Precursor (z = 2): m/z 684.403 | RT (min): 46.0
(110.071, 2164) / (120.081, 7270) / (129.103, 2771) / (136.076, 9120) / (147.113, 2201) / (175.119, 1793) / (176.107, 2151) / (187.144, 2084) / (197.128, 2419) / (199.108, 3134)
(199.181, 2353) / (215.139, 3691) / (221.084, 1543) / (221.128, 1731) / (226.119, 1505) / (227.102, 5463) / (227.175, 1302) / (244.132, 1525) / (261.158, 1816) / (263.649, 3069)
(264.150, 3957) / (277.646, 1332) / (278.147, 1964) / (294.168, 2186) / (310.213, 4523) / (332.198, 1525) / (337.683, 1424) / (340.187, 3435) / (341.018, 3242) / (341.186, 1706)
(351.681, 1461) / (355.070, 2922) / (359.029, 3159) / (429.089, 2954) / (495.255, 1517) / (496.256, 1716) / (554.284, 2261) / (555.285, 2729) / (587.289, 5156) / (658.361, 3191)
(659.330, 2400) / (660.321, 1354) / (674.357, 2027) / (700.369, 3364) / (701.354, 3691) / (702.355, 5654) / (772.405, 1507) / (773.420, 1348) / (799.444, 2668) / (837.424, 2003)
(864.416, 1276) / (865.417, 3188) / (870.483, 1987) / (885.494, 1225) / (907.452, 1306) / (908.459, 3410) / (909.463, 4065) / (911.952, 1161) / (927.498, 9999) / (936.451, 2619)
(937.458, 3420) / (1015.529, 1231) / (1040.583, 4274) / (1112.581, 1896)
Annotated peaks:
mz,ion
175.119,y1
587.289,y6
700.369,y7
799.444,y8
870.483,y9
927.498,y10
1040.583,y11
215.139,b2
197.128,b2-H2O
310.213,b3-H2O
187.144,a2
Likeliest peptide: ITIIGAVLPSGGNR
Reliability: high, 99%
PTMs: none; Monoisotopic mass: 1366.7932 Da; Intensity explained: 24%; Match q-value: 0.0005; Measured neutral mass: 1366.791 Da; Residues whose order the peaks leave open: I1-T2, P9-N13

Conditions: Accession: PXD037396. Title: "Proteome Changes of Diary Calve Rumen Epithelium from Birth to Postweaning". Derived from Bos taurus. Digestion enzyme: trypsin. Precursors were fragmented using HCD; instrument: Q Exactive HF.